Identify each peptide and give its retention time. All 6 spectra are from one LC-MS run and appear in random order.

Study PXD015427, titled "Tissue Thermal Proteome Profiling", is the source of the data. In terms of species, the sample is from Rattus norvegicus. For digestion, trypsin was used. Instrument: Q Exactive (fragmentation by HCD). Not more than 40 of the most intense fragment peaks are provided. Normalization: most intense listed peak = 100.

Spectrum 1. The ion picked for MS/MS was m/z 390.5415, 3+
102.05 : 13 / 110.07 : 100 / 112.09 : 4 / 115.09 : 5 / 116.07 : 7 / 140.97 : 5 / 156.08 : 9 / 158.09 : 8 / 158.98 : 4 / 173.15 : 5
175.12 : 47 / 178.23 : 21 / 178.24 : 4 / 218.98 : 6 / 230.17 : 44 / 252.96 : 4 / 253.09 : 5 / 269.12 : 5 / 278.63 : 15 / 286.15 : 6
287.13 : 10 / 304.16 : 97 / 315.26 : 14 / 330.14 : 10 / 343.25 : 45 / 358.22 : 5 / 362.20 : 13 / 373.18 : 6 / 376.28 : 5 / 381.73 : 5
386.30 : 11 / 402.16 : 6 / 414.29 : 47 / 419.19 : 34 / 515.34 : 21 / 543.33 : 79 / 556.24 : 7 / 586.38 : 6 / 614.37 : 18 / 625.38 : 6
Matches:
1. (+229.16)-LAEAHN(+0.98)ER [0.99]
What each peak is: H immonium = 110.07, y2 = 304.16, b3 = 543.33, b2 = 414.29, y1 = 175.12, b1 = 343.25, tag ion = 230.17, y3 = 419.19, a3 = 515.34, b4 = 614.37, y4 2+ = 278.63, a1 = 315.26, E immonium = 102.05, a2 = 386.30, y2-NH3 = 287.13, y1-NH3 = 158.09, y4 = 556.24, y3-NH3 = 402.16, y2-H2O = 286.15, a4 = 586.38, int(HN(+0.98)) = 253.09, R-NH3 immonium = 112.09
RT (min): 17.9

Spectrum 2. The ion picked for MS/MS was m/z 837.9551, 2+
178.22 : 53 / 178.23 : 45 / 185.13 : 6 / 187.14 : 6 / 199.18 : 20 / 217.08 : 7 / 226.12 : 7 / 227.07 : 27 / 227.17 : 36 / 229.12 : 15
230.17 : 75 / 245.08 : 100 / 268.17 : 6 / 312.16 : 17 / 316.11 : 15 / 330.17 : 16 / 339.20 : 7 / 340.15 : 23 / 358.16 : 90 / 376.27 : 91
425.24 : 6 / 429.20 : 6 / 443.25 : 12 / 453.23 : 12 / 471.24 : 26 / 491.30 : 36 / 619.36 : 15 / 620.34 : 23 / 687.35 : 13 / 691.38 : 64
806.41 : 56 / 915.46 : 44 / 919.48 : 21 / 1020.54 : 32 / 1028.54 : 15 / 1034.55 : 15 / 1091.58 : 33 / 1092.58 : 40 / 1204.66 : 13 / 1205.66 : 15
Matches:
1. EDILLATIDAEDK(+229.16) [0.99]
What each peak is: b2 = 245.08, y1 = 376.27, b3 = 358.16, tag ion = 230.17, y4 = 691.38, y5 = 806.41, y8 isotope = 1092.58, int(IL) = 227.17, y2 = 491.30, y8 = 1091.58, y7 = 1020.54, b2-H2O = 227.07, b4 = 471.24, b3-H2O = 340.15, y3 = 620.34, y6 = 919.48, int(IL-CO) = 199.18, a3 = 330.17, int(DAE) = 316.11, int(DI) = 229.12, y9 isotope = 1205.66, y9 = 1204.66, a4 = 443.25, b4-H2O = 453.23, a2 = 217.08, int(LA) = 185.13, int(IDAE) = 429.20
RT (min): 54.4

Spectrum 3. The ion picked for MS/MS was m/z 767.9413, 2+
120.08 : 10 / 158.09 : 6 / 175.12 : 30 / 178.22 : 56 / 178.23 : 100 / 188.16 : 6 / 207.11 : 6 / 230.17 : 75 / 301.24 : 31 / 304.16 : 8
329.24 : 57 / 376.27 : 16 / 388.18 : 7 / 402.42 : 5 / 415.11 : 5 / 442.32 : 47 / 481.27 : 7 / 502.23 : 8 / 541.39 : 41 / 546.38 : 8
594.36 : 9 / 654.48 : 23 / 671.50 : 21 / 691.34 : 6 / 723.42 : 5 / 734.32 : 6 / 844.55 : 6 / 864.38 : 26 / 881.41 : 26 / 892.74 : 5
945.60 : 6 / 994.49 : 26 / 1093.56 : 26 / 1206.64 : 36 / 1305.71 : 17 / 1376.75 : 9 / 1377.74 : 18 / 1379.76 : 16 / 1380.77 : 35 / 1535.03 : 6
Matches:
1. (+229.16)-VIVLW(+3.99)TANTER [0.90]
What each peak is: tag ion = 230.17, b1 = 329.24, b2 = 442.32, b3 = 541.39, y10 = 1206.64, a1 = 301.24, y1 = 175.12, y8 = 994.49, y7-NH3 = 864.38, y9 = 1093.56, y7 = 881.41, b4 = 654.48, y4-NH3 = 502.23, y2 = 304.16, y3-NH3 = 388.18, y6 = 691.34, b5 = 844.55, y1-NH3 = 158.09, b6 = 945.60
RT (min): 53.9

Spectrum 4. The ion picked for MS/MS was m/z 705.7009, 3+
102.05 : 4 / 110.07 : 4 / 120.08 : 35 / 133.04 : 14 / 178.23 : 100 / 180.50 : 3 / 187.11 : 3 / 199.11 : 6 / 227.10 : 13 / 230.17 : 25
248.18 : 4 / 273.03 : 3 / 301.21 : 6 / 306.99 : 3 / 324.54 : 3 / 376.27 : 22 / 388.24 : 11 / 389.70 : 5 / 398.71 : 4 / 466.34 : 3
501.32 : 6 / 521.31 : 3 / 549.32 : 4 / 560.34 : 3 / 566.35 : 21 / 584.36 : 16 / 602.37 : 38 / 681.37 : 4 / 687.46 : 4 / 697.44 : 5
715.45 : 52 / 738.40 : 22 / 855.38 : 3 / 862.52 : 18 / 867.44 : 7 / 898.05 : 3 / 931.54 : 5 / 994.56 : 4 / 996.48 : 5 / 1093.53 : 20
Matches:
1. (+229.16)-ASLTLFC(+57.02)PEEGDW(+3.99)K(+229.16) [0.90]
What each peak is: b5 = 715.45, b4 = 602.37, F immonium = 120.08, tag ion = 230.17, y4 = 738.40, y1 = 376.27, y2 = 566.35, y7 = 1093.53, b6 = 862.52, b4-H2O = 584.36, C(cam) immonium = 133.04, int(PE) = 227.10, b2 = 388.24, y5 = 867.44, int(PE-CO) = 199.11, b1 = 301.21, b3 = 501.32, y6 = 996.48, b5-H2O = 697.44, y3 = 681.37, a5 = 687.46, y2-NH3 = 549.32, E immonium = 102.05
RT (min): 56.7

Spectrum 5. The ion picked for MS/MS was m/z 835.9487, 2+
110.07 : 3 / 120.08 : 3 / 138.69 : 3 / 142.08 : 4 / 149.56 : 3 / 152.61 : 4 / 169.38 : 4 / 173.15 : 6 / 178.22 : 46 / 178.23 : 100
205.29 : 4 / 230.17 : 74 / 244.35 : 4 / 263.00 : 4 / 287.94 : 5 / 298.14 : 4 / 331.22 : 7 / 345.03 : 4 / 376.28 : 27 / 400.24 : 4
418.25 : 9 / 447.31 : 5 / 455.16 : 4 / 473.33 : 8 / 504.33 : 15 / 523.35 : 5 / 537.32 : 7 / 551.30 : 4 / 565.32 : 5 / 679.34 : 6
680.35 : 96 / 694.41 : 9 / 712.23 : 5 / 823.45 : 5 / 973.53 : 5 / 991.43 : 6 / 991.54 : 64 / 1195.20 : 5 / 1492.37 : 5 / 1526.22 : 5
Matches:
1. (+229.16)-TSFDPAEW(+3.99)GAK(+229.16) [0.90]
What each peak is: b4 = 680.35, tag ion = 230.17, y7 = 991.54, y1 = 376.28, y3 = 504.33, y4 = 694.41, b2 = 418.25, b1 = 331.22, a3 = 537.32, y2 = 447.31, b3 = 565.32, y7-H2O = 973.53, y5 = 823.45, b2-H2O = 400.24, int(PAE) = 298.14, F immonium = 120.08
RT (min): 45.8

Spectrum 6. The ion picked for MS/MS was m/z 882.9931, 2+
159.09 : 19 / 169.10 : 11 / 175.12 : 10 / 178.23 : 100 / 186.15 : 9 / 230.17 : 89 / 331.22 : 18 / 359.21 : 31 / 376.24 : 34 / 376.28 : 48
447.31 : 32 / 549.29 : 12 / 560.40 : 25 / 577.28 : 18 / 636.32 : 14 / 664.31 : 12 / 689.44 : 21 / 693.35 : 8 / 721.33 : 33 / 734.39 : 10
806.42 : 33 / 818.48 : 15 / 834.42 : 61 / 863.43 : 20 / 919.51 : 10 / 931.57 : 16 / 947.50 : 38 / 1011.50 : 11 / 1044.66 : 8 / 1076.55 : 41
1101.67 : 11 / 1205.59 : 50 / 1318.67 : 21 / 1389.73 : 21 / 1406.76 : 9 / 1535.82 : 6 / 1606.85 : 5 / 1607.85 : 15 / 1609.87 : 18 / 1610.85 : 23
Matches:
1. (+229.16)-EW(+31.99)SGLLEELAK(+229.16) [0.90]
What each peak is: tag ion = 230.17, b5 = 834.42, b8 = 1205.59, y1 = 376.28, b7 = 1076.55, b6 = 947.50, b4 = 721.33, a5 = 806.42, y2 = 447.31, b1 = 359.21, y3 = 560.40, b9 = 1318.67, y4 = 689.44, W immonium = 159.09, b2 = 577.28, a1 = 331.22, y6 = 931.57, y5 = 818.48, a3 = 636.32, b3 = 664.31, a2 = 549.29, y8 = 1101.67, a6 = 919.51, y10 = 1406.76, y7 = 1044.66
RT (min): 61.6